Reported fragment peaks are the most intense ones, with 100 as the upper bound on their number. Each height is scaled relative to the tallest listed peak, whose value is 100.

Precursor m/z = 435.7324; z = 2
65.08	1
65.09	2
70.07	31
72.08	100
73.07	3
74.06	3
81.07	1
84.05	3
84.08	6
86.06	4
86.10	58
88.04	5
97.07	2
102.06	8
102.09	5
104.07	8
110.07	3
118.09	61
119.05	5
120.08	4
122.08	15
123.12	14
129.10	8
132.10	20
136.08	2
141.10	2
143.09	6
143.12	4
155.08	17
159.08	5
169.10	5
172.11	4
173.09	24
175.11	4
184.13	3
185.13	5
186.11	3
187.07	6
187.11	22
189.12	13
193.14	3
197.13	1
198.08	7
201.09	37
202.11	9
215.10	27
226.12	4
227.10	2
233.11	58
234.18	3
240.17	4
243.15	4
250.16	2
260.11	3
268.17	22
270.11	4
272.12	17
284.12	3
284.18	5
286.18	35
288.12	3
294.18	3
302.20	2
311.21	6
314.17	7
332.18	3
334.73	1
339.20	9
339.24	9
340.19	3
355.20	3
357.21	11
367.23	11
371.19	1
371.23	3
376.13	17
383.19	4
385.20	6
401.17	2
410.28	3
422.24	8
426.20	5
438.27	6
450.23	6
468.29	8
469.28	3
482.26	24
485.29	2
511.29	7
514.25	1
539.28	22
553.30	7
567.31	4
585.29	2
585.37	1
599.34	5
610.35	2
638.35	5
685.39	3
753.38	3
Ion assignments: 118.09 y1 | 233.11 y2 | 332.18 y3 | 599.34 y6 | 201.09 b2 | 272.12 b3 | 426.20 b5 | 539.28 b6 | 638.35 b7 | 753.38 b8 | 215.10 y2-H2O | 314.17 y3-H2O | 173.09 a2 | 511.29 a6 | 610.35 a7 | 141.10 internal AP-CO | 155.08 internal PG | 169.10 internal AP | 226.12 internal APG | 268.17 internal PGL | 339.20 internal APGL | 367.23 internal PGLV | 482.26 internal PGLVD | 70.07 P immonium | 72.08 V immonium | 84.05 E-H2O immonium | 86.10 L/I immonium | 88.04 D immonium | 102.06 E immonium
Best candidate: AEAPGLVDV
Match probability: 99%
Chemical formula: C38H63N9O14
Monoisotopic mass: 869.4494 Da
Matched intensity: 59%
Bonds covered: 6 of 8
Protein's organism: Homo sapiens
Observed mass: 869.450 Da

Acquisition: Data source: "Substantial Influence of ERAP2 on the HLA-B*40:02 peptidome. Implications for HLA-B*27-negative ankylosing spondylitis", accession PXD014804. Sampled organism(s): Homo sapiens. Sample conditions: strain: HMy2.C1R transfected with HLA-B*40:02; material: B lymphoblastoid cells; extract: HLA class I-bound peptides (W6/32 immunoaffinity, acid elution). The workflow contained no protease digestion step. The spectra come from Q Exactive, and fragmentation was by HCD.